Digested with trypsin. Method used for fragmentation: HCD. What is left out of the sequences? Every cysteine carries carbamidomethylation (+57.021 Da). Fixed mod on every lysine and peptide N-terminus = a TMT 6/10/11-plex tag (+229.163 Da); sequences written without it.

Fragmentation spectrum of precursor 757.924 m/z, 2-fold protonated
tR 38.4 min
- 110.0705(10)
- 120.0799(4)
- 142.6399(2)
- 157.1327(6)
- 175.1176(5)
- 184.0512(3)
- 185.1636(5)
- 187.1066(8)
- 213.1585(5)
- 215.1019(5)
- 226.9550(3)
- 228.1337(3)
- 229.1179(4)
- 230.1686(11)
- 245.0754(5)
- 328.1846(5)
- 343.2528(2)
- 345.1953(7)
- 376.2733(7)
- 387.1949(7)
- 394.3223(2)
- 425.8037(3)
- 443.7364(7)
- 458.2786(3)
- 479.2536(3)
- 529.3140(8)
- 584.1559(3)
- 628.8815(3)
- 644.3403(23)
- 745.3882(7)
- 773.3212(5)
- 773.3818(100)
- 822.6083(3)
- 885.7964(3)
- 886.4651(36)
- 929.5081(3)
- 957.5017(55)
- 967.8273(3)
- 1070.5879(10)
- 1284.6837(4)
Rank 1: DLADELALVDVI
Confidence in the match: 0.99
Elemental formula: C65[13C]4H116N13[15N]O23
Monoisotopic mass: 1513.8442 Da
Cleavages seen: 9 of 11
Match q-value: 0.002
Neutral mass: 1513.833 Da
Termini: one end was not made by the enzyme
Residues the ladder does not order: V9-D10, V11-I12
Fragment assignments: {"int(VD-CO)": 187.1066, "y2-H2O": 213.1585, "int(VD)": 215.1019, "intact tag": 230.1686, "int(DE)": 245.0754, "y3-H2O": 328.1846, "b1": 345.1953, "b2": 458.2786, "b3": 529.3140, "b4": 644.3403, "a5": 745.3882, "b5": 773.3818, "b6": 886.4651, "a7": 929.5081, "b7": 957.5017, "b8": 1070.5879, "b10": 1284.6837}